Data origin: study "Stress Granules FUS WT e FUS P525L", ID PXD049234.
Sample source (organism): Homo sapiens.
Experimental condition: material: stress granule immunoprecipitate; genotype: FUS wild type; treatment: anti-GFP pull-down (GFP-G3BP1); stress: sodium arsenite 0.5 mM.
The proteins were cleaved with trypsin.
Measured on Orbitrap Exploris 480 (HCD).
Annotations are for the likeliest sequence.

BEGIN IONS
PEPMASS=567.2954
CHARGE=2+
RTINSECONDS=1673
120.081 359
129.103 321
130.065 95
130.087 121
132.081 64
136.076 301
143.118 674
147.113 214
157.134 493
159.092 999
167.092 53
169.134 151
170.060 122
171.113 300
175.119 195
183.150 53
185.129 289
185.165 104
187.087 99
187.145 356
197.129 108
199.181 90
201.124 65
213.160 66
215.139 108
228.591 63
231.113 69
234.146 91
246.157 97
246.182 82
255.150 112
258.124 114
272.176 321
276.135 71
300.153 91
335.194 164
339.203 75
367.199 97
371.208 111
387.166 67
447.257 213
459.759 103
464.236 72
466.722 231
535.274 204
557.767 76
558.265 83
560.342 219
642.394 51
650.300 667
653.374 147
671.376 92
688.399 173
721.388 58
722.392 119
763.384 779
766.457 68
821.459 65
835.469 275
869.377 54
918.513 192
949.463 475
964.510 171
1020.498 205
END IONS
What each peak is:
* 147.113 = y1
* 234.146 = y2
* 335.194 = y3
* 464.236 = y4
* 535.274 = y5
* 650.300 = y6
* 763.384 = y7
* 949.463 = y8
* 1020.498 = y9
* 185.129 = b2
* 371.208 = b3
* 129.103 = y1-18
* 130.087 = y1-17
* 466.722 = y8-17^2
* 157.134 = a2
* 258.124 = internal AW
* 300.153 = internal LDA
* 159.092 = imm W
Candidate: LAWLDAETSK
Certainty: confident
Close rivals: none in contention
Mods: none
Precursor error: -0.2 ppm
Share of listed intensity explained: 46%
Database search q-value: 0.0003
Source protein: Protein moonraker (KIAA0753, Q2KHM9)
Taxon: Homo sapiens
Observed mass: 1132.576 Da